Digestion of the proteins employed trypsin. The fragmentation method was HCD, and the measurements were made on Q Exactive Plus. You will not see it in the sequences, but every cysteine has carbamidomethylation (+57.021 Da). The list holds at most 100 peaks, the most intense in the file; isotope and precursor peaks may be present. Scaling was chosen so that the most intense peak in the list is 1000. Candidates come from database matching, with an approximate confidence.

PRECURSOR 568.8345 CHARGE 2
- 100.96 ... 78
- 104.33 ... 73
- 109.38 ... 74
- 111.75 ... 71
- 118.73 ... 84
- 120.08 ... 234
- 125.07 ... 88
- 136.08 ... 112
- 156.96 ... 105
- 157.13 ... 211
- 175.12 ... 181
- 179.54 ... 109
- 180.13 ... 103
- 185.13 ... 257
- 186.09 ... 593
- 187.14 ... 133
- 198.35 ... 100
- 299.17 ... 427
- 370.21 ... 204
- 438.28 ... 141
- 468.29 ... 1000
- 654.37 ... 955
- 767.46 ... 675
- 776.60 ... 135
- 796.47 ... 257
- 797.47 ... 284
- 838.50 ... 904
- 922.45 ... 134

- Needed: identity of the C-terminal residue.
  Arginine [R].

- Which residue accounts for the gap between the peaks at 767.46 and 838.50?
  A residue mass of 71.04, that of alanine (A), matches the observed gap of 71.04.

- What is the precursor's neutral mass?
  (m/z − 1.00728) × 2 = 1135.654 Da.

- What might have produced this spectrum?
  ANIALWPPVR
Conf.: 99%

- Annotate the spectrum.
  157.13 internal IA-CO, 175.12 y1, 185.13 internal IA, 186.09 b2, 299.17 b3, 370.21 b4, 468.29 y4, 654.37 y5, 767.46 y6, 838.50 y7